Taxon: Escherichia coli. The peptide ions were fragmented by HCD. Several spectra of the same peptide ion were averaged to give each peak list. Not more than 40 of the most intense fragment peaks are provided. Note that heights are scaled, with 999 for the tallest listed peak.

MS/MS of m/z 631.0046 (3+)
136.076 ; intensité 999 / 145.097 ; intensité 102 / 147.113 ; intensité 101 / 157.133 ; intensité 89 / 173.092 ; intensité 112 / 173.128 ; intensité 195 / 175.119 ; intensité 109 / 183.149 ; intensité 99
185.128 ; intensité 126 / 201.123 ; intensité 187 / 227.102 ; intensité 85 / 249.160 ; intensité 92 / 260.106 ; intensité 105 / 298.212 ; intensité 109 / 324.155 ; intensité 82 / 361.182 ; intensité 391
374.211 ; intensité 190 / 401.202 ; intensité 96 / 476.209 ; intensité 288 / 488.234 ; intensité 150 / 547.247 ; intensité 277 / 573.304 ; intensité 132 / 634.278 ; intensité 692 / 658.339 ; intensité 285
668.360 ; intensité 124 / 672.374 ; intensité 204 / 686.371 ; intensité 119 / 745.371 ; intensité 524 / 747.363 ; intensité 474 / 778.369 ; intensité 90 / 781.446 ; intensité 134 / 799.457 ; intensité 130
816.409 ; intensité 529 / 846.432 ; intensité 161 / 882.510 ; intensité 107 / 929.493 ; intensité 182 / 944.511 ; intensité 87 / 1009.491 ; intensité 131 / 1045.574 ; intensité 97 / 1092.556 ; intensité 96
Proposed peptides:
1. SLMQLVPIYVLSAN(+0.98)GER 0.99
Chemical formula: C84H139N21O26S
Matched intensity: 57%
Protein: Serine/threonine kinase YeaG (yeaG, P0ACY3)
Position in protein: 125-141
Taxon: Escherichia coli
Residues whose order the peaks leave open: S1-L2, M3-L5, P7-I8, G15-E16
Ions assigned:
imm. Y	136.076
y6	634.278
y7	747.363
y3	361.182
y4	476.209
y5	547.247
b6	672.374
a2	173.128
int PIY	374.211
b2	201.123
y8	846.432
b5	573.304
y9	1009.491
y1	175.119
b8	882.510
int MQ	260.106
b9	1045.574